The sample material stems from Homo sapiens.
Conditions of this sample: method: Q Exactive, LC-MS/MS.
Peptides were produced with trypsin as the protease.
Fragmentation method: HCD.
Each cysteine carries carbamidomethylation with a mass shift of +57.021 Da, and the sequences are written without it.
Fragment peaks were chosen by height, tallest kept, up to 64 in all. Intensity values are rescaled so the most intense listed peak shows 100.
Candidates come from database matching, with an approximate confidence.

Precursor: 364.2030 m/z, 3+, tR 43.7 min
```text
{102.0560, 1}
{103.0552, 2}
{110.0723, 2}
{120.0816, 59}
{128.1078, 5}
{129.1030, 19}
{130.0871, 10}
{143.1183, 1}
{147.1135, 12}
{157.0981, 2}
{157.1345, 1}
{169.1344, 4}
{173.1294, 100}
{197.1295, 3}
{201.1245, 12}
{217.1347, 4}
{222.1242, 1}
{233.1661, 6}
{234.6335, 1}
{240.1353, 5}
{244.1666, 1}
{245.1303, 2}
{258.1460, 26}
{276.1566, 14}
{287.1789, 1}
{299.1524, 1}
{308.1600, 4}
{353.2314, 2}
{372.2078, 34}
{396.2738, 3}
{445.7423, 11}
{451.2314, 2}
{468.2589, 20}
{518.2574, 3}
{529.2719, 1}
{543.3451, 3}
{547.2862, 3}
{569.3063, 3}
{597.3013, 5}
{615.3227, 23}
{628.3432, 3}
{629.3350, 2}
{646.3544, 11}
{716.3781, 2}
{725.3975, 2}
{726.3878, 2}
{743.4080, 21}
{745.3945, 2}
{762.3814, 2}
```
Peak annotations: y1 147.1135, y2 276.1566, y4 547.2862, y5 646.3544, y6 743.4080, y6++ 372.2078, y7++ 445.7423, b2 201.1245, y1-H2O 129.1030, y1-NH3 130.0871, y2-H2O 258.1460, y4-H2O 529.2719, y5-H2O 628.3432, y6-H2O 725.3975, y6-NH3 726.3878, a2 173.1294, int PV-CO 169.1344, int PV 197.1295, int FP-CO 217.1347, int FP 245.1303, int PVR 353.2314, int PVRD 468.2589, int PVRDE 597.3013, imm E 102.0560, imm F 120.0816
Peptide call: SLFPVRDEK
Probability: 99%
Formula: C49H79N13O15
Theoretical neutral mass: 1089.5819 Da
Mass error: +4.9 ppm
Bonds covered: 6 of 8
Protein match: Kinesin-like protein KIF13B (KIF13B, Q9NQT8)
Neutral mass: 1089.587 Da
Order taken from the database: S1-L2, R6-D7